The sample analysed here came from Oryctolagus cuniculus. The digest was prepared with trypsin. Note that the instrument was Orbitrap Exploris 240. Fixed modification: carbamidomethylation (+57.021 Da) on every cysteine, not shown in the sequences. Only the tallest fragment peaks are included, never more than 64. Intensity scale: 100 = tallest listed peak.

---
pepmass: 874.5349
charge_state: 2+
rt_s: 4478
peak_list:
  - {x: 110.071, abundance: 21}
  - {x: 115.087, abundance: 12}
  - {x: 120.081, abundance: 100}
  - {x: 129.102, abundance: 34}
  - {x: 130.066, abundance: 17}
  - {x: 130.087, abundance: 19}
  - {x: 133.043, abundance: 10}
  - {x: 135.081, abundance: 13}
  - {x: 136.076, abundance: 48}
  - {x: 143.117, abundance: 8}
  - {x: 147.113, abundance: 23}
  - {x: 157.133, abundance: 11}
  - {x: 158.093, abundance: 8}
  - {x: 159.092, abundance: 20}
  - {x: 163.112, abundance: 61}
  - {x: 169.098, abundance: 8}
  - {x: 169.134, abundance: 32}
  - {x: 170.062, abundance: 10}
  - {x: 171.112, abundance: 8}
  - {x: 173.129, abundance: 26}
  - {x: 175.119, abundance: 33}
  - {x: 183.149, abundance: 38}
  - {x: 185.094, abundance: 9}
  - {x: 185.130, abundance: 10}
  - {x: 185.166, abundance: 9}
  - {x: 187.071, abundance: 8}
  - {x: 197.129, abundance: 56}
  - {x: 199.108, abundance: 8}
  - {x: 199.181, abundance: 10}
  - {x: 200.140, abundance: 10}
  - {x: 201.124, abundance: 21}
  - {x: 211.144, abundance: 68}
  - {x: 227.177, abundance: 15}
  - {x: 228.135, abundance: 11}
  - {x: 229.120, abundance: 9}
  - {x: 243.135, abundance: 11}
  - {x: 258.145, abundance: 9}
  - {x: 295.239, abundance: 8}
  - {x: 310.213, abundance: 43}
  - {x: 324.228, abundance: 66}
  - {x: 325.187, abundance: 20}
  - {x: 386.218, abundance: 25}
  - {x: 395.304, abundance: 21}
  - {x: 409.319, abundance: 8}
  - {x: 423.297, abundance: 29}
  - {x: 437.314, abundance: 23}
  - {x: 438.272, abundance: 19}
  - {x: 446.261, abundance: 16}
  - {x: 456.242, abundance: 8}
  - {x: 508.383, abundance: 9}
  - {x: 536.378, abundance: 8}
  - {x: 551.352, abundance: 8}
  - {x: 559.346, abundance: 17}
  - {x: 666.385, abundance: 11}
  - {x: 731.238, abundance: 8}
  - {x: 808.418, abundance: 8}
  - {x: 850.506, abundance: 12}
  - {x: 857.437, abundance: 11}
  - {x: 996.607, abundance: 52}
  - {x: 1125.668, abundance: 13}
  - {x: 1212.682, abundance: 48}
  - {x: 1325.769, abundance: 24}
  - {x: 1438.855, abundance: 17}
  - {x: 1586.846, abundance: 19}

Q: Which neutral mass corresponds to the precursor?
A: In daltons, 1747.055, from (m/z − 1.00728) × 2.

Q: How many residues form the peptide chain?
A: Residue count: 16.

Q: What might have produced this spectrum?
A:
* VPLLLSEPINIIDALK, 99%

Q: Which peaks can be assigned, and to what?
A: {"147.113": "y1", "446.261": "y4", "559.346": "y5", "996.607": "y9", "1212.682": "y11", "1325.769": "y12", "1438.855": "y13", "197.129": "b2", "310.213": "b3", "423.297": "b4", "536.378": "b5", "129.102": "y1-H2O", "130.087": "y1-NH3", "169.134": "a2", "395.304": "a4", "508.383": "a5", "324.228": "internal PLL", "325.187": "internal PIN", "437.314": "internal PLLL", "438.272": "internal PINI", "456.242": "internal NIID", "551.352": "internal PINII", "666.385": "internal PINIID"}

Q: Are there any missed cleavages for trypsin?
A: No, none.

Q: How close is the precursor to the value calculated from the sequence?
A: The deviation from the calculated m/z of 874.5320 is +3.3 ppm.

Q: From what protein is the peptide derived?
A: Apolipoprotein B (APOB, G1U9R4), residues 2023 to 2038.